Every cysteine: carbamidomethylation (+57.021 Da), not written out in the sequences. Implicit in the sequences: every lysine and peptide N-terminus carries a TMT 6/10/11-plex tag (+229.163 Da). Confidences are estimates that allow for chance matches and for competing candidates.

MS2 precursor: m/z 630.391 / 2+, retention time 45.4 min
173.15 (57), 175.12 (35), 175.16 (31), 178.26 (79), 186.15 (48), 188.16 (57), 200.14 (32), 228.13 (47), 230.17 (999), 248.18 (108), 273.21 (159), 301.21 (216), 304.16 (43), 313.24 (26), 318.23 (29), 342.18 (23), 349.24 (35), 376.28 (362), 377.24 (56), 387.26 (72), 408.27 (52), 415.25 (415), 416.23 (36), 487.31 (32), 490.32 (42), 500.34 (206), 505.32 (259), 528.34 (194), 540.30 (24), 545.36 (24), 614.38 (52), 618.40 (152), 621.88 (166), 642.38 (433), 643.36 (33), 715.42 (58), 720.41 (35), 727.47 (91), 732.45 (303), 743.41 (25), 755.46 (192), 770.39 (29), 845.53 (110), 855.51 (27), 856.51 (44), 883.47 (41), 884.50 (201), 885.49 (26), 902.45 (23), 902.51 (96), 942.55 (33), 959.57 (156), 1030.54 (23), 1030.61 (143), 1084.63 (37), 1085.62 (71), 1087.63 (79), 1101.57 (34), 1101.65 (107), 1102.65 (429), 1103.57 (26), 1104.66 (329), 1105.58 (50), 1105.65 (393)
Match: ANLNLEK
Est. probability: 0.70
Lower-ranked matches: ANINIEK - 0.30
The sequence fits with Ile and with Leu.
Ion assignments (first sequence): 200.14 internal NL-CO | 228.13 internal NL | 230.17 cleaved tag | 273.21 a1 | 301.21 b1 | 342.18 internal NLN | 376.28 y1 | 387.26 a2 | 415.25 b2 | 487.31 y2-H2O | 500.34 a3 | 505.32 y2 | 528.34 b3 | 614.38 a4 | 618.40 y3 | 621.88 precursor-NH3++ | 642.38 b4 | 715.42 y4-NH3 | 727.47 a5 | 732.45 y4 | 755.46 b5 | 845.53 y5 | 856.51 a6 | 884.50 b6 | 942.55 y6-NH3 | 959.57 y6

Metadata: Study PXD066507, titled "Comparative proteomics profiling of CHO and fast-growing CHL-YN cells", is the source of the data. The origin of the sample is Cricetulus griseus. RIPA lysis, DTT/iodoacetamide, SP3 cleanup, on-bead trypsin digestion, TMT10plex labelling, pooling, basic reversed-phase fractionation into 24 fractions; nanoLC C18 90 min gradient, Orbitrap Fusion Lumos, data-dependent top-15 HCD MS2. Experimental condition: tmt channels: CHO-K1-IgG cells, CHL-YN-IgG cells, lung tissue (triplicates); fraction: 12. Digested with trypsin. The peptide ions were fragmented by HCD; the mass spectrometer was Orbitrap Fusion Lumos.